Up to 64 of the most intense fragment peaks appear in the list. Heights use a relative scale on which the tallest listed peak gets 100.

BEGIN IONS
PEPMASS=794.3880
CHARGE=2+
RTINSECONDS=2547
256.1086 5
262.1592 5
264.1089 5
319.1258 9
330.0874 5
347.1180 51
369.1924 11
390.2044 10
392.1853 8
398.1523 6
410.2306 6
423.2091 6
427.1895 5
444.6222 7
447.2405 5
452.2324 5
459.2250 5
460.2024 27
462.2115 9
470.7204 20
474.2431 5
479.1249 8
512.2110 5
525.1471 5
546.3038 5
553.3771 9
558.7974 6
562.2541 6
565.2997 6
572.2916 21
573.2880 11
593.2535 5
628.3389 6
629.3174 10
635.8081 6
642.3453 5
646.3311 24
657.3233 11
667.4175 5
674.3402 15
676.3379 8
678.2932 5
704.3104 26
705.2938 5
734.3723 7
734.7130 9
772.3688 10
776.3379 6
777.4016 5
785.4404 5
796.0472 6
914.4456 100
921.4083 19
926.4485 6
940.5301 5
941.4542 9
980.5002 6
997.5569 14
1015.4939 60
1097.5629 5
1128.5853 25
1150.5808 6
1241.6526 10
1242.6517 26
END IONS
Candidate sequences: {"WC(cam)ILTPLPDTDEK": "90%"}
Mods: carbamidomethylation on C2 | Formula: C71H110N16O23S | Mass error: -2.3 ppm | Taxon: Brucella abortus | Observed mass: 1586.761 Da
Interpreted peaks: 319.1258 -> a2, 347.1180 -> b2, 460.2024 -> b3, 573.2880 -> b4, 674.3402 -> b5, 704.3104 -> y6, 914.4456 -> y8, 1015.4939 -> y9, 1128.5853 -> y10, 1241.6526 -> y11
Likely co-fragmented peptide: FIETVGSWNPVLPK, 2+, precursor 793.93. Ions: 390.2044 -> b3, 667.4175 -> y6, 734.3723 -> b7, 940.5301 -> y8

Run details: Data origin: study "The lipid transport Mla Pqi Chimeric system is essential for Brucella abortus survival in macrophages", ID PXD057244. Derived from Brucella abortus. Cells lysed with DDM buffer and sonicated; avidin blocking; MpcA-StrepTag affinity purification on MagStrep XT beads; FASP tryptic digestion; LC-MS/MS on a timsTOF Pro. The sample: material: cell lysate; extract: Strep-tag affinity pull-down of MpcA (MagStrep XT beads). Peptides were generated by digestion with trypsin. The spectra were recorded on timsTOF Pro.